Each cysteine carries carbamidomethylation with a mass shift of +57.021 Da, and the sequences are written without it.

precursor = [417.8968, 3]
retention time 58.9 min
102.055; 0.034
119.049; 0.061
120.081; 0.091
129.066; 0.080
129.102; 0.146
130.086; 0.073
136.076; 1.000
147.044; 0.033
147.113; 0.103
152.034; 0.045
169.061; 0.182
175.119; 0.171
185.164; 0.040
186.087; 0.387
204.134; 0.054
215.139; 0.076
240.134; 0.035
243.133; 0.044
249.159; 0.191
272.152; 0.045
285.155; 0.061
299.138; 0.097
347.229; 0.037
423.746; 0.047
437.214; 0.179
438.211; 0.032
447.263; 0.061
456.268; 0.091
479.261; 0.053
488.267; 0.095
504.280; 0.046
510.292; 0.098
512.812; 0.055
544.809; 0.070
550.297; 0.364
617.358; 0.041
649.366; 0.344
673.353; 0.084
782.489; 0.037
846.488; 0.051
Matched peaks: imm(E) 102.055; y1-H2O 129.102; y1-NH3 130.086; imm(Y) 136.076; y1 147.113; a2 249.159; y7²⁺ 423.746; y8-CH4SO²⁺ 456.268; y8-H2O²⁺ 479.261; y8²⁺ 488.267; y4 504.280; y9-CH4SO²⁺ 512.812; y9²⁺ 544.809; y7-CH4SO 782.489; y7 846.488
First choice: YLESVRPLM(+15.99)K, high, 99%
Modifications: oxidation on M9; Elemental formula: C56H94N14O16S; Monoisotopic mass: 1250.6693 Da; Mass error: -0.6 ppm; Matched intensity: 43%; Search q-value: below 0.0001; Species: Mus musculus; Observed mass: 1250.669 Da; Order not fixed by the main ion series: S4-R6, P7-M9

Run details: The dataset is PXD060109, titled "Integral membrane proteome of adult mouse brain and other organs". Sample origin: Mus musculus. Experimental condition: genotype: wild type; material: lung; extract: integral membrane fraction (carbonate-extracted); time: adult. Protease: trypsin.